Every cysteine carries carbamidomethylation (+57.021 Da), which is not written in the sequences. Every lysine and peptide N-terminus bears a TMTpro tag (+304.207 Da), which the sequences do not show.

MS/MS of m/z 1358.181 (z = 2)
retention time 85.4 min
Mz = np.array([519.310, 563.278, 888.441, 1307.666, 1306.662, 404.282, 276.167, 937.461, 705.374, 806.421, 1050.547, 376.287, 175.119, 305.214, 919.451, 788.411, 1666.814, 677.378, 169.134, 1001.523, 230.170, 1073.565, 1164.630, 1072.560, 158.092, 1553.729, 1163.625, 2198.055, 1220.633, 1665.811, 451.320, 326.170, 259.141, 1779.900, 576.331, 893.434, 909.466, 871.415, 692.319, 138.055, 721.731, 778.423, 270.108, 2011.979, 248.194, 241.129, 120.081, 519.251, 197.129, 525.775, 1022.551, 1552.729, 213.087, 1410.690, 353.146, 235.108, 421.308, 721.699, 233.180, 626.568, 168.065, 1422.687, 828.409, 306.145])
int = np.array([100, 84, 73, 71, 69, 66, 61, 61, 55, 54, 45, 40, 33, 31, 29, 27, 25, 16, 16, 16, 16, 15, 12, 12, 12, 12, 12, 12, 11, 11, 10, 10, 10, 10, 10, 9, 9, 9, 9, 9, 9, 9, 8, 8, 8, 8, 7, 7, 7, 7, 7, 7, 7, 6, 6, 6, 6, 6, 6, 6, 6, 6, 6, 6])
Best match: VDGETMIIMDSFALPVEGTETR, 0.99
Chemical formula: C111[13C]7H192N26[15N]2O40S2; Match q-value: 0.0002; Protein: COP9 signalosome complex subunit 5 (Cops5, F7EUU4); Location: 140-161; Taxon: Rattus norvegicus; Neutral mass: 2714.347 Da; Order taken from the database: M9-D10, S11-F12, P15-V16, G18-E20
Interpreted peaks: F immonium 120.081; y1-17 158.092; int PV-28 169.134; y1 175.119; int PV 197.129; int SF 235.108; y2-17 259.141; y2 276.167; whole tag 305.214; int SFA 306.145; int PVE 326.170; a1 376.287; b1 404.282; b2 519.310; y5 563.278; b3 576.331; a4 677.378; y6 692.319; b4 705.374; a5 778.423; b5-18 788.411; b5 806.421; y8-17 871.415; y8 888.441; a6 909.466; b6-18 919.451; b6 937.461; y9 1001.523; a7 1022.551; b7 1050.547; y10 1072.560; y10 iso1 1073.565; b8 1163.625; b8 iso1 1164.630; y12 1306.662; y12 iso1 1307.666; y14 1552.729; y14 iso1 1553.729; y15 1665.811

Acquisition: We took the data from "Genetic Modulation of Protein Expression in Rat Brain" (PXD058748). Source species: Rattus norvegicus. Sample conditions: material: whole brain. Digested with trypsin. Which instrument and fragmentation? Orbitrap Fusion and HCD.